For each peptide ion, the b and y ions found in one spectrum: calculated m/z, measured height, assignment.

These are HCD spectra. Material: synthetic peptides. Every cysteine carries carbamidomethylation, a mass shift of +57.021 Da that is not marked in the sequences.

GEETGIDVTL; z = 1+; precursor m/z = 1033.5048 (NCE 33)
1. 187.071:10000 "b2"
2. 233.150:4324 "y2"
3. 316.114:9731 "b3"
4. 417.162:5674 "b4"
5. 474.183:7163 "b5"
6. 587.267:3513 "b6"
7. 702.294:3242 "b7"
8. 801.362:1351 "b8"

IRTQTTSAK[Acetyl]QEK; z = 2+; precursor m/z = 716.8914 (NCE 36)
1. 147.113:3899 "y1"
2. 270.192:1100 "b2"
3. 276.155:3101 "y2"
4. 371.240:600 "b3"
5. 404.214:1600 "y3"
6. 499.299:800 "b4"
7. 515.288:1000 "b9++"
8. 574.320:2100 "y4"
9. 579.317:200 "b10++"
10. 600.346:1000 "b5"
11. 643.839:400 "b11++"
12. 645.357:1000 "y5"
13. 660.349:500 "y11++"
14. 701.394:1300 "b6"
15. 732.389:1300 "y6"
16. 788.426:2100 "b7"
17. 833.436:1400 "y7"
18. 859.463:7100 "b8"
19. 934.484:1000 "y8"
20. 1029.569:10000 "b9"
21. 1062.543:200 "y9"
22. 1157.627:4700 "b10"
23. 1163.590:1700 "y10"
24. 1286.670:3601 "b11"

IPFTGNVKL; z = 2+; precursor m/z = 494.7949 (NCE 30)
1. 132.102:200 "y1"
2. 211.144:600 "b2"
3. 260.197:600 "y2"
4. 429.248:1200 "b8++"
5. 438.253:10000 "y8++"
6. 530.330:500 "y5"
7. 630.325:300 "b6"
8. 631.377:1899 "y6"
9. 729.393:600 "b7"
10. 778.446:2500 "y7"
11. 857.488:200 "b8"
12. 875.499:2500 "y8"

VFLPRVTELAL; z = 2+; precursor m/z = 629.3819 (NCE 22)
1. 132.102:2300 "y1"
2. 203.139:6099 "y2"
3. 247.144:7100 "b2"
4. 316.223:900 "y3"
5. 360.228:3101 "b3"
6. 445.266:400 "y4"
7. 449.771:500 "y8++"
8. 471.774:2400 "b8++"
9. 506.314:2100 "y9++"
10. 528.316:7202 "b9++"
11. 563.835:9399 "b10++"
12. 712.450:500 "b6"
13. 813.498:1000 "b7"
14. 898.536:10000 "y8"
15. 942.541:3999 "b8"
16. 1011.620:4399 "y9"
17. 1055.625:9702 "b9"
18. 1126.662:3999 "b10"
19. 1158.688:600 "y10"

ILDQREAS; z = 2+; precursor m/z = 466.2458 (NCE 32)
1. 106.050:300 "y1"
2. 177.087:100 "y2"
3. 227.175:1100 "b2"
4. 409.704:100 "y7++"
5. 462.231:400 "y4"
6. 590.289:6001 "y5"
7. 705.316:10000 "y6"
8. 755.405:200 "b6"
9. 818.400:5298 "y7"
10. 826.442:100 "b7"